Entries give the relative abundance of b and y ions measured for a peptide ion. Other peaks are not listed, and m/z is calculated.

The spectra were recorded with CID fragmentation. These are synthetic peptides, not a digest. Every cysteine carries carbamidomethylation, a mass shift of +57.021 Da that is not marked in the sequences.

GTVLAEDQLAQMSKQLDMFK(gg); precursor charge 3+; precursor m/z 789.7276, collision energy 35
258.14 2 b3
261.16 2 y1
327.65 1 y4^2+
371.23 6 b4
408.22 2 y2
442.27 6 b5
512.27 5 y7^2+
539.26 1 y3
555.78 5 y8^2+
571.31 3 b6
621.30 9 y9^2+
654.29 6 y4
685.33 9 y10^2+
686.34 5 b7
720.85 12 y11^2+
736.87 19 b14^2+
767.38 8 y5
777.39 17 y12^2+
814.39 2 b8
841.42 8 y13^2+
857.45 5 b16^2+
895.43 2 y6
898.94 22 y14^2+
914.96 4 b17^2+
927.48 5 b9
963.46 54 y15^2+
980.48 3 b18^2+
998.98 100 y16^2+
1023.53 2 y7
1054.01 2 b19^2+
1055.52 19 y17^2+
1105.05 3 y18^2+
1110.56 3 y8
1126.57 5 b11
1257.61 1 b12

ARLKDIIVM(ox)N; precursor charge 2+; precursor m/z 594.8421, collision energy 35
228.15 4 b2
280.10 42 y2
341.23 2 b3
379.16 32 y3
405.76 2 b7^2+
455.30 14 b8^2+
469.32 14 b4
481.27 4 y8^2+
492.25 14 y4
528.82 46 b9^2+
559.32 4 y9^2+
584.35 50 b5
605.33 12 y5
697.44 36 b6
720.36 4 y6
810.52 82 b7
909.59 100 b8
961.54 2 y8
1056.62 4 b9

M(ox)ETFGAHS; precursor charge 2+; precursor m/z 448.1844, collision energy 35
243.11 10 y2
259.62 9 y5^2+
277.09 63 b2
310.15 1 y6^2+
314.15 6 y3
371.17 65 y4
374.67 9 y7^2+
378.13 27 b3
395.66 42 b7^2+
518.24 50 y5
525.20 5 b4
619.28 100 y6
653.26 8 b6
748.33 6 y7

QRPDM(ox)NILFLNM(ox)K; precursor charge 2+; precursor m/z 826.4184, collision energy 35
285.17 8 b2
391.22 4 y6^2+
408.19 8 y3
497.25 21 b4
521.28 12 y4
566.28 8 b9^2+
668.34 17 y5
679.85 8 b11^2+
753.37 42 b12^2+
762.39 100 y12^2+
781.43 17 y6
871.41 8 b7
984.49 21 b8
1131.56 17 b9
1155.59 21 y9
1244.65 21 b10
1358.69 8 b11
1367.67 4 y11

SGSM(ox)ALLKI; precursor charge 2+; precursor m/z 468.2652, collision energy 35
145.06 1 b2
232.09 2 b3
260.20 58 y2
352.72 5 y6^2+
373.28 20 y3
379.13 5 b4
396.24 13 y7^2+
402.72 100 b8^2+
424.75 4 y8^2+
450.17 21 b5
486.36 7 y4
557.40 10 y5
563.25 19 b6
676.33 92 b7
704.44 4 y6
791.47 5 y7
804.43 49 b8

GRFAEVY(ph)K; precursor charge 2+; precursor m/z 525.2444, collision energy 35
214.13 13 b2
345.15 1 y5^2+
361.20 10 b3
390.14 92 y2
418.68 1 y6^2+
432.24 16 b4
452.19 4 b7^2+
489.21 47 y3
496.73 5 y7^2+
561.28 83 b5
618.25 5 y4
660.35 100 b6
689.29 23 y5
836.36 32 y6
903.38 52 b7

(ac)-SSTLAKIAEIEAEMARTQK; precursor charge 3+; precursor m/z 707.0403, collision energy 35
275.17 1 y2
302.18 1 y5^2+
318.13 8 b3
367.70 8 y6^2+
372.22 5 b7^2+
376.22 4 y3
407.74 2 b8^2+
431.21 8 b4
432.22 5 y7^2+
467.74 12 y8^2+
472.26 4 b9^2+
502.25 8 b5
528.80 9 b10^2+
532.32 16 y4
588.81 21 y10^2+
593.32 7 b11^2+
603.36 23 y5
628.84 7 b12^2+
630.35 4 b6
653.33 11 y11^2+
688.85 44 y12^2+
693.36 5 b13^2+
734.40 26 y6
743.43 11 b7
745.39 40 y13^2+
758.88 2 b14^2+
794.40 4 b15^2+
809.44 46 y14^2+
814.47 11 b8
844.95 100 y15^2+
863.44 21 y7
872.45 13 b16^2+
901.50 61 y16^2+
922.97 7 b17^2+
934.48 25 y8
943.51 27 b9
952.02 13 y17^2+
987.00 19 b18^2+
995.54 16 y18^2+
1056.59 8 b10
1063.52 13 y9
1176.60 2 y10
1185.64 2 b11
1256.67 1 b12
1376.68 2 y12
1385.72 1 b13

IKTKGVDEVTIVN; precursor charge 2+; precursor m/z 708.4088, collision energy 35
232.13 5 y2
242.19 2 b2
314.21 2 b6^2+
345.21 1 y3
446.26 3 y4
471.33 3 b4
485.78 2 b9^2+
528.35 2 b5
536.31 7 b10^2+
545.33 1 y5
592.85 40 b11^2+
627.42 9 b6
642.38 100 b12^2+
651.87 2 y12^2+
674.37 3 y6
742.45 11 b7
789.40 1 y7
871.49 6 b8
945.49 1 y9
970.56 19 b9
1071.60 9 b10
1073.58 1 y10
1174.63 5 y11
1184.69 24 b11
1283.76 3 b12